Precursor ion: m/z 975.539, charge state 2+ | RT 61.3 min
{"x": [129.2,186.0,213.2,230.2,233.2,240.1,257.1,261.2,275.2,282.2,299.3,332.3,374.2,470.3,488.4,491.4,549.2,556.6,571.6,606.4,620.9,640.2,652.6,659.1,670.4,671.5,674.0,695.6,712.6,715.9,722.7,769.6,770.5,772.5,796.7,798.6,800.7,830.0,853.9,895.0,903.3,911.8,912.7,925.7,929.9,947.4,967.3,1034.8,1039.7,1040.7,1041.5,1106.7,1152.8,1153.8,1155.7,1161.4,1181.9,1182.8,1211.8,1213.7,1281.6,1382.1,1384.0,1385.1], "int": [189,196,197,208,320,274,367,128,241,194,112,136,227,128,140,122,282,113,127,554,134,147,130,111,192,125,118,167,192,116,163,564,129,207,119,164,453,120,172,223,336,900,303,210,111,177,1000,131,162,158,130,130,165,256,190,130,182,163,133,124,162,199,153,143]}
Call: GAPDDLTKLNGVGPQLVQK (0.99)
Molecular formula: C85H144N24O28; Calculated monoisotopic mass: 1949.0582 Da; Explained intensity: 33%; Backbone bonds with an ion: 11 of 18; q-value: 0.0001; Source protein: Small ribosomal subunit protein uS2 (rpsB, A9W4G3); Species: Methylorubrum extorquens; Neutral mass: 1949.063 Da
What each peak is: 129.2 (b2), 257.1 (y2-H2O), 275.2 (y2), 374.2 (y3), 652.6 (b7-H2O), 670.4 (b7), 695.6 (y6-NH3), 712.6 (y6), 769.6 (y7), 798.6 (b8), 911.8 (y17(2+) or b9), 925.7 (y9), 947.4 (y18(2+)), 1039.7 (y10), 1152.8 (y11), 1181.9 (b12), 1182.8 (b12 M+1), 1382.1 (y13)

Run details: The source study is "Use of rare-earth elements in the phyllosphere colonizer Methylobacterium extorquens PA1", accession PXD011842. Sample from Methylorubrum extorquens PA1. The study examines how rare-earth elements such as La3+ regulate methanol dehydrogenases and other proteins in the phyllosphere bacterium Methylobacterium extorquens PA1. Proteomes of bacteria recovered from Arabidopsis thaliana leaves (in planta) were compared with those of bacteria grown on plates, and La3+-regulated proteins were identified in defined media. The digest was prepared with trypsin. Peptides were fragmented with HCD and the spectra were recorded on Orbitrap Fusion. Fragment tolerance: 0.5 m/z.